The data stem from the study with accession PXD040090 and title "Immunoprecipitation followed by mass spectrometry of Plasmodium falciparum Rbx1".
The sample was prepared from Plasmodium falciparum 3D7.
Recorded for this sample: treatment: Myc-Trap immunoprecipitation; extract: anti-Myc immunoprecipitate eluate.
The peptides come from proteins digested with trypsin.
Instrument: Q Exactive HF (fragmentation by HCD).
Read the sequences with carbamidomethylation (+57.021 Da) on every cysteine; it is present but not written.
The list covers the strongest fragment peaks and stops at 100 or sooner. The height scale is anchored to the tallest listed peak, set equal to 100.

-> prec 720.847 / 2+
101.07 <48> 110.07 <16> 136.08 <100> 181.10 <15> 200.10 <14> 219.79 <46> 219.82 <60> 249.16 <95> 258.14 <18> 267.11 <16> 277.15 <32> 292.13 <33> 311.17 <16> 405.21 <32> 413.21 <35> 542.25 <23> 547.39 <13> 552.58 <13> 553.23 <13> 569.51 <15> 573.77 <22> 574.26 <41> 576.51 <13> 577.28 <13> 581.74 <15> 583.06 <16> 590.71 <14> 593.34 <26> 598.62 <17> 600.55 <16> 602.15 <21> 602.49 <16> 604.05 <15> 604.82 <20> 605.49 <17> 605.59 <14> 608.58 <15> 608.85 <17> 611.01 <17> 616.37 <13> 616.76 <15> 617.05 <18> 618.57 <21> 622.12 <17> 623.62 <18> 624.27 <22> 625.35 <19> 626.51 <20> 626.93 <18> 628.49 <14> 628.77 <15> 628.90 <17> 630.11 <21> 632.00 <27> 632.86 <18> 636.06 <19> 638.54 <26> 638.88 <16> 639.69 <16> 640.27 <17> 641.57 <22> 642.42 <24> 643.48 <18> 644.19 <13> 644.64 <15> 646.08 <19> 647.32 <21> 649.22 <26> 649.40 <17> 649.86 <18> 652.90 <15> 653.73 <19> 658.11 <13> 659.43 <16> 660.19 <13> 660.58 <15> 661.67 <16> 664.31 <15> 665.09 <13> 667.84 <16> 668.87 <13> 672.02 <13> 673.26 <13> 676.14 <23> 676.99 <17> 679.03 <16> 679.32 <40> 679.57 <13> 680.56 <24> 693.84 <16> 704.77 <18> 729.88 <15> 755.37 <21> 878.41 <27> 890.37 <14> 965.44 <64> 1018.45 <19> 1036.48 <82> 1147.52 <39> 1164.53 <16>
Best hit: LYQASAQHEHEK - very high, 99%
Mods: none
Formula: C62H93N19O21
Calculated monoisotopic mass: 1439.6793 Da
Bonds covered: 8 of 11
Protein: Erythrocyte membrane-associated antigen (PF3D7_0703500, Q8IC35)
Protein's organism: Plasmodium falciparum
Precursor neutral mass: 1439.679 Da
Fragment annotation:
413.21  y(3)
542.25  y(4)
679.32  y(5)
878.41  y(7)
965.44  y(8)
1036.48  y(9)
1164.53  y(10)
664.31  y(11)^2
277.15  b(2)
405.21  b(3)
258.14  y(2)-18
573.77  y(10)-18^2
1147.52  b(10)-18
574.26  b(10)-18^2
249.16  a(2)
101.07  Q immonium
110.07  H immonium
136.08  Y immonium